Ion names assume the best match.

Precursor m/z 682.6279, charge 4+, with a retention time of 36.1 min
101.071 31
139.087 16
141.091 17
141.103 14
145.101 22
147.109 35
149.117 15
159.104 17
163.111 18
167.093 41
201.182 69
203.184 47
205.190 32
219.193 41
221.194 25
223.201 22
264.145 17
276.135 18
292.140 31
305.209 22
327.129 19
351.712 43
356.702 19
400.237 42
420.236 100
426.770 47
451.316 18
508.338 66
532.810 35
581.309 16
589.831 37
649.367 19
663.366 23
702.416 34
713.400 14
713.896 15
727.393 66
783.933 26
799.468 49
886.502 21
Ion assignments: 451.316 is y1, 508.338 is y2, 702.416 is y3, 351.712 is y3 2+, 799.468 is y4, 400.237 is y4 2+, 886.502 is y5, 420.236 is b1, 426.770 is b2 2+, 532.810 is b4 2+, 589.831 is b5 2+, 663.366 is b6 2+, 727.393 is b7 2+, 783.933 is b8 2+, 264.145 is int(PH[Carbamidomethyl]-CO), 276.135 is int(FQ), 292.140 is int(PH[Carbamidomethyl]), 327.129 is int(PDN), 101.071 is immonium Q, 305.209 is whole tag
Peptide: [iTRAQ8plex]-DK[iTRAQ8plex]PDNFQLFQSPH[Carbamidomethyl]GK[iTRAQ8plex]
Probability: 90%
Not ruled out: none found
Error: -3.1 ppm
Intensity explained: 59%
Bonds covered: 12 of 14
Observed mass: 2726.482 Da
Stretches of unproven order: P3-D4, F9-Q10

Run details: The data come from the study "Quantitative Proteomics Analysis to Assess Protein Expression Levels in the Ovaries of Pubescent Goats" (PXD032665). Sample: Capra hircus. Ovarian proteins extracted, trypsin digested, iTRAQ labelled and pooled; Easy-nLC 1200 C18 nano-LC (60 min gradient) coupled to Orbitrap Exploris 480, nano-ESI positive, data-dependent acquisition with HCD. Experimental condition: strain: Anhui white goat; material: ovary; itraq mix: prepubertal and pubertal ovaries. Cleaved with trypsin.